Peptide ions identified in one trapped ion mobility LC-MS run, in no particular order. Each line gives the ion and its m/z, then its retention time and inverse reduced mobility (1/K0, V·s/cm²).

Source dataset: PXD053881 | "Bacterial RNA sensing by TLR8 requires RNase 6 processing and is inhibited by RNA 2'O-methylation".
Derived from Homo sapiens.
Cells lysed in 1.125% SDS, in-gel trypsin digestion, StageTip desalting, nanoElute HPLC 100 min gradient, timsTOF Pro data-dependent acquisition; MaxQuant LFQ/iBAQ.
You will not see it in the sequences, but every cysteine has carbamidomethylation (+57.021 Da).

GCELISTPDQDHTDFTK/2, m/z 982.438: 42.6 min, 1/K0 1.118
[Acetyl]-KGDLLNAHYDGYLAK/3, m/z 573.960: 46.9 min, 1/K0 0.815
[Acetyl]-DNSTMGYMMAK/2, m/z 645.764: 45.5 min, 1/K0 0.928
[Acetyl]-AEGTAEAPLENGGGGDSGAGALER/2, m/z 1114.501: 54.1 min, 1/K0 1.213
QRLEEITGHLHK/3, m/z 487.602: 18.6 min, 1/K0 0.784
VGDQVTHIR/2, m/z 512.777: 9.8 min, 1/K0 0.870
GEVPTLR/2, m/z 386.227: 39.2 min, 1/K0 0.741
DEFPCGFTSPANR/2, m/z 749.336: 53.0 min, 1/K0 0.977
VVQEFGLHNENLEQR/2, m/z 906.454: 38.3 min, 1/K0 1.115
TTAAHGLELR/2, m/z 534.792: 13.4 min, 1/K0 0.884
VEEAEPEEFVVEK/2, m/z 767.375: 46.7 min, 1/K0 1.028
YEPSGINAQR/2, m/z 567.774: 14.2 min, 1/K0 0.879
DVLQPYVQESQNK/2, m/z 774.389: 41.8 min, 1/K0 1.012
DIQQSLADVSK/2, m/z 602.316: 44.9 min, 1/K0 0.916
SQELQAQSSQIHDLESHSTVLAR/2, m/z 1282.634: 49.4 min, 1/K0 1.320
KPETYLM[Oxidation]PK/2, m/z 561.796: 10.5 min, 1/K0 0.883
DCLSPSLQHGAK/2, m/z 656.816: 15.3 min, 1/K0 0.928
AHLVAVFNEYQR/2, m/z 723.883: 43.2 min, 1/K0 0.991
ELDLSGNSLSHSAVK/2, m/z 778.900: 37.3 min, 1/K0 1.074